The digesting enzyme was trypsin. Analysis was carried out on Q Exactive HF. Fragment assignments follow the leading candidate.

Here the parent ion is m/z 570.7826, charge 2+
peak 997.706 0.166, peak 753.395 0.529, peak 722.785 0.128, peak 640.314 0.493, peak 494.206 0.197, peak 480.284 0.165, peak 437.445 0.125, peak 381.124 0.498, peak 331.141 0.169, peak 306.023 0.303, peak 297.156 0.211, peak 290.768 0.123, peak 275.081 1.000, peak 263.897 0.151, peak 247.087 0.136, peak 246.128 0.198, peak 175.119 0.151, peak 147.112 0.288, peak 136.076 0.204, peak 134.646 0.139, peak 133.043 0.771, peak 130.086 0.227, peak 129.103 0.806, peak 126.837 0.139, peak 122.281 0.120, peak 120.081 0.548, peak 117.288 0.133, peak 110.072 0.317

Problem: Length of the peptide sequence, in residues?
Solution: The peptide is 10 residues long.

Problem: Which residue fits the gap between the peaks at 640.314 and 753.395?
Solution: The residue matching the gap of 113.081 is leucine or isoleucine (L/I), residue mass 113.084.

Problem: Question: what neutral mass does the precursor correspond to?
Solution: Using (m/z − 1.00728) × 2, the mass is 1139.551 Da.

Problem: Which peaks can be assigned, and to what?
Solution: 129.10 [y1-H2O]; 130.09 [y1-NH3]; 133.04 [Imm-C(cam)]; 136.08 [Imm-Y]; 147.11 [y1]; 247.09 [a3]; 275.08 [b3]; 331.14 [int(GC[Carbamidomethyl]I)]; 381.12 [int(C[Carbamidomethyl]GY)]; 480.28 [y4]; 494.21 [int(LC[Carbamidomethyl]GY)]; 640.31 [y5]; 753.40 [y6]

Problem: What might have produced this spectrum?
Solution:
1. GGC[Carbamidomethyl]ILC[Carbamidomethyl]GYLK, probability 99%